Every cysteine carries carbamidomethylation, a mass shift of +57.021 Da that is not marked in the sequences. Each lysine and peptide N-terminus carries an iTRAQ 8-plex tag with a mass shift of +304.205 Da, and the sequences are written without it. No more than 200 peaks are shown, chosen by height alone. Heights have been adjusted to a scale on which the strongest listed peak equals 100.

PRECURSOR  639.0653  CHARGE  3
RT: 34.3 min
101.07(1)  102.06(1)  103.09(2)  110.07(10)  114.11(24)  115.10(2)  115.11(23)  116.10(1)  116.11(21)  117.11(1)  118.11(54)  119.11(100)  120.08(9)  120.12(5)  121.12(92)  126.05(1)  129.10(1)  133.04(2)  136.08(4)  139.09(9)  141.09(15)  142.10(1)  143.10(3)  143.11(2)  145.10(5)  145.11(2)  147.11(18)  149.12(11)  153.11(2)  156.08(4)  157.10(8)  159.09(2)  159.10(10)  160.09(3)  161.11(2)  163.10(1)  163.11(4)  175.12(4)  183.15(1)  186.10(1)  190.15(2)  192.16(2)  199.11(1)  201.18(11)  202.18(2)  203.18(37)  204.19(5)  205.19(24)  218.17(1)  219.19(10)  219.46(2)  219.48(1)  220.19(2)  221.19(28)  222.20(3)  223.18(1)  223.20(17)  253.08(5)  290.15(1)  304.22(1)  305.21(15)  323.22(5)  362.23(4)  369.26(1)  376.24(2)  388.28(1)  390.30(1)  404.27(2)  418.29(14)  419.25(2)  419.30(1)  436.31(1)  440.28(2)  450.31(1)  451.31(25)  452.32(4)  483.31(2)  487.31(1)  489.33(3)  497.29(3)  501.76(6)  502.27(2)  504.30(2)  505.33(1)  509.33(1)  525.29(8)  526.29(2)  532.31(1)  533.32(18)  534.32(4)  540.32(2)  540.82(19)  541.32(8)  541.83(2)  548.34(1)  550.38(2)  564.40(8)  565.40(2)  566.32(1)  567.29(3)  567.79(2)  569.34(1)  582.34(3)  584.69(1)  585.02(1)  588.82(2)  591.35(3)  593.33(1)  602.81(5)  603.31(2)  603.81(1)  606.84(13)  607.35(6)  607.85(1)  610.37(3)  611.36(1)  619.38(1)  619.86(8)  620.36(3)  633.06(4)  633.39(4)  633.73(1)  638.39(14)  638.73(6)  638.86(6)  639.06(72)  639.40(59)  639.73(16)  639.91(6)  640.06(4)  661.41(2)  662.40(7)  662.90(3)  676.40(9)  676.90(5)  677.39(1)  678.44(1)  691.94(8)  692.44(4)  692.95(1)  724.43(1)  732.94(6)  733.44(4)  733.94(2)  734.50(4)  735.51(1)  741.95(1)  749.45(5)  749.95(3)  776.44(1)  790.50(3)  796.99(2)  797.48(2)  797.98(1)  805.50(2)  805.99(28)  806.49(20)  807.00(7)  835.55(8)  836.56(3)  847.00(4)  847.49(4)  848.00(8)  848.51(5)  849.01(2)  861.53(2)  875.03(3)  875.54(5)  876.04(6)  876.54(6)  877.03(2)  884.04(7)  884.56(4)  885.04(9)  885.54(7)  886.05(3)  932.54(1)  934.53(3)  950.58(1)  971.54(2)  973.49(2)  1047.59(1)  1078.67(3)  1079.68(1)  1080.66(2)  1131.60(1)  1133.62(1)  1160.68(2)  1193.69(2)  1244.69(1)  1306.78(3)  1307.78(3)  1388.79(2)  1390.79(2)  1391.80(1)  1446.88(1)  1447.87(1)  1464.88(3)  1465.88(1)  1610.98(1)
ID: LDKDTGLLK - 0.99
Chemical formula: C65[13C]21H151N20[15N]3O24 | Precursor error: -9.2 ppm | Intensity explained: 51% | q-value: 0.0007 | Organism: Penaeus vannamei | Precursor neutral mass: 1914.174 Da | Cleavage: one end was not made by the enzyme | Order not shown by the fragments: none
Annotated peaks:
- y1 +K, 451.31
- y2 +L, 564.40
- y4 +GL, 734.50
- y5 +T, 835.55
- y6 +D, 950.58
- y7++ +K, 691.94
- y8++ +D, 749.45
- b1 +L, 418.29
- b2 +D, 533.32
- b3++ +K, 483.31
- b4 +D, 1080.66
- b4++, 540.82
- b5++ +T, 591.35
- b6++ +G, 619.86
- b7++ +L, 676.40
- b8 +L, 1464.88
- b8++, 732.94
- b4-NH3++, 532.31
- b5-H2O++, 582.34
- b8-H2O, 1446.88
- b8-NH3++, 724.43
- a1, 390.30
- a2, 505.33
- precursor-H2O+++, 633.06
- precursor+++, 639.06
- cleaved tag, 305.21
- reporter, 114.11
- reporter, 115.11
- reporter, 116.10
- reporter, 116.11
- reporter, 117.11
- reporter, 118.11
- reporter, 119.11
- reporter, 120.12
- reporter, 121.12
- b2 iso1, 534.32
- b4++ iso1, 541.32
- b4++ iso2, 541.83
- y2 iso1, 565.40
- b6++ iso1, 620.36
- precursor-H2O+++ iso1, 633.39
- precursor-H2O+++ iso2, 633.73
- precursor+++ iso1, 639.40
- b7++ iso1, 676.90
- y7++ iso1, 692.44
- y7++ iso2, 692.95
- b8++ iso1, 733.44
- b8++ iso2, 733.94
- y4 iso1, 735.51
- y8++ iso1, 749.95
- y5 iso1, 836.56
- b8-H2O iso1, 1447.87
- b8 iso1, 1465.88

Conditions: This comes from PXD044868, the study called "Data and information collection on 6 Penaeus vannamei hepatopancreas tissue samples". Taxon: Penaeus vannamei. The sample: material: hepatopancreas; treatment: white spot syndrome virus infection; time: 12 h post infection. The protein sample was treated with trypsin for digestion. Measured on Q Exactive HF.